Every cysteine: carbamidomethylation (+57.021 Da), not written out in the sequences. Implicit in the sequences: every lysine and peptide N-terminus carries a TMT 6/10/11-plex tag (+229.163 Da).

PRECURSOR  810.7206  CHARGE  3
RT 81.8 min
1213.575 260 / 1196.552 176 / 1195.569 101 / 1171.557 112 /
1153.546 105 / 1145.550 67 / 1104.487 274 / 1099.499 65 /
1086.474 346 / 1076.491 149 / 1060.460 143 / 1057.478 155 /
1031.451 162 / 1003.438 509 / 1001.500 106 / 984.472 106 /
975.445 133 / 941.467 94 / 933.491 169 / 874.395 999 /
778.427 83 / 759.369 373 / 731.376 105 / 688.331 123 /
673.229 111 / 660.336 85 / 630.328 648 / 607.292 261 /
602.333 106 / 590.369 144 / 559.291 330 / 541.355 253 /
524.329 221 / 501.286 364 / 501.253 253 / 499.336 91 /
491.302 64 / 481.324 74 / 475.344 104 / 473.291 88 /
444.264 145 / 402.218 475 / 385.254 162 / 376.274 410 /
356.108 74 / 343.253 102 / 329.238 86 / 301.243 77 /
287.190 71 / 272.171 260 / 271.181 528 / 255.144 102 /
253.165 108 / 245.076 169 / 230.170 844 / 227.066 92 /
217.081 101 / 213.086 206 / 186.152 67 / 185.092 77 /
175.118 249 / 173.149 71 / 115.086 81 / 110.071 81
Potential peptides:
1. GDVEEDETIPDSEQ(+0.98)DIRPR	good, 95%
Mods: deamidation on Q14; Calculated monoisotopic mass: 2429.1397 Da; Explained intensity: 72%; Bonds covered: 13 of 18; Observed mass: 2429.140 Da; Stretches of unproven order: P10-D11, S12-D15, I16-R17
Peaks accounted for: y_1 (175.118), internal-PD-CO (185.092), internal-PD (213.086), internal-SE (217.081), internal-ED-H2O (227.066), whole tag (230.170), internal-ED (245.076), y_2-NH3 (255.144), y_4²⁺ (271.181), y_2 (272.171), b_1 (287.190), b_2 (402.218), a_3 (473.291), y_8²⁺ (501.253), b_3 (501.286), y_4-NH3 (524.329), y_4 (541.355), a_4 (602.333), y_10²⁺ (607.292), b_4 (630.328), internal-PDSEQ(+0.98)D (673.229), a_5 (731.376), b_5 (759.369), b_6 (874.395), a_7 (975.445), y_8-NH3 (984.472), y_8 (1001.500), b_7 (1003.438), a_8 (1076.491), b_8-H2O (1086.474), y_9-NH3 (1099.499), b_8 (1104.487), y_10-H2O (1195.569), y_10-NH3 (1196.552), y_10 (1213.575)

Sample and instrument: Sample species: Homo sapiens. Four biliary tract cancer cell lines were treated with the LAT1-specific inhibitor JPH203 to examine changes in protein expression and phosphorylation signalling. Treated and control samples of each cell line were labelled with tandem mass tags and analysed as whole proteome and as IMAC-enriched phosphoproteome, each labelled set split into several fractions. Recorded for this sample: strain: HuCCT1; material: biliary tract cancer cells; extract: whole proteome. The peptides result from digestion with trypsin. Instrument for these spectra: Q Exactive.